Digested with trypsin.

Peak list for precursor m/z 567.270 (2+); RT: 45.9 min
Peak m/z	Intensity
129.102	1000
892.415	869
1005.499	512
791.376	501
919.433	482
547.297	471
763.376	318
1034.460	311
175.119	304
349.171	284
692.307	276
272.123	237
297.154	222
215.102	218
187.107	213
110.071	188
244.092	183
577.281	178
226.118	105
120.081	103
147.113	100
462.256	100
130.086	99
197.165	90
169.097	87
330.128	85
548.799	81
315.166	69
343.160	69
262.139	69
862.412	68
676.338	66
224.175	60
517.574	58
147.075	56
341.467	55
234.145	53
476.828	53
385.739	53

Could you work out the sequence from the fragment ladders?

The precursor appears at m/z 567.270 with charge 2+; its neutral mass is 1132.525 Da.

Start at 19.018 (water plus a proton) and follow the y series from the C-terminus:
y1 147.113: +128.095 = K
y2 262.139: +115.026 = D
y3 349.171: +87.032 = S
y4 462.256: +113.085 = L/I
y5 577.281: +115.025 = D
y6 692.307: +115.026 = D
y7 791.376: +99.069 = V
y8 862.412: +71.036 = A
y9 919.433: +57.021 = G
y10 1034.460: +115.027 = D
Remaining mass between the last y ion and MH+: 99.07 = V

b ions read from the N-terminal end; the starting point is a proton (1.007):
b2 215.102: +214.095 = a gap that could be D + V
b3 272.123: +57.021 = G
b4 343.160: +71.037 = A

The peptide in the match is VDGAVDDISDK, at 1132.525 Da by calculation. Caveat: nothing in these steps tells L from I.

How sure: very high, 99%
Assigned peaks: 129.102 [y1-H2O], 130.086 [y1-NH3], 147.113 [y1], 187.107 [a2], 215.102 [b2], 244.092 [internal-DGA], 262.139 [y2], 272.123 [b3], 315.166 [a4], 330.128 [internal-VDD], 343.160 [b4], 349.171 [y3], 462.256 [y4], 577.281 [y5], 692.307 [y6], 791.376 [y7], 862.412 [y8], 919.433 [y9], 1034.460 [y10]